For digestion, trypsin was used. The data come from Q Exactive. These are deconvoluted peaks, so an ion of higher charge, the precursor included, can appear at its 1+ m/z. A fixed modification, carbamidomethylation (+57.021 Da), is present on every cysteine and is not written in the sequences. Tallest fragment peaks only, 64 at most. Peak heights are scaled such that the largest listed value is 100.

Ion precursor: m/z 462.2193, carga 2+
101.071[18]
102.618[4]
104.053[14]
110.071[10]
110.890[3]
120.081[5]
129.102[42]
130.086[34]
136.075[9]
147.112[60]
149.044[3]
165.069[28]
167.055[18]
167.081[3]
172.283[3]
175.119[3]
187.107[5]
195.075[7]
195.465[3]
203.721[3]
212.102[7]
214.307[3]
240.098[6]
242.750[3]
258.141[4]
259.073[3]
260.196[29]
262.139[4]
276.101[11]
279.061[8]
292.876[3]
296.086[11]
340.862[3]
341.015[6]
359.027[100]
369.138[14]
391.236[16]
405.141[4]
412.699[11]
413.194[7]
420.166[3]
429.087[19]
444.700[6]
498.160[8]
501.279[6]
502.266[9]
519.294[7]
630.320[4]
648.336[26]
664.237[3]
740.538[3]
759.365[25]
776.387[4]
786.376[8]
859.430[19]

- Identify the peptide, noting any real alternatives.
  M(ox)QEQMLK, probability 0.99

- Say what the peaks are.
  y1 (147.112), y1-H2O (129.102), y1-NH3 (130.086), y2 (260.196), y5 (648.336), y6-NH3 (759.365), imm Q (101.071), y3 (391.236), imm M (104.053), b2 (276.101), y4-NH3 (502.266), y4 (519.294), b2-CH4SO (212.102), y6 (776.387), y5-H2O (630.320), b3 (405.141), b2-NH3 (259.073), b5 (664.237)

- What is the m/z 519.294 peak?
  The identity of the m/z 519.294 peak is y4: the last 4 residues (QMLK), charge 1+.

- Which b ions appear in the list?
  b2, b3 and b5.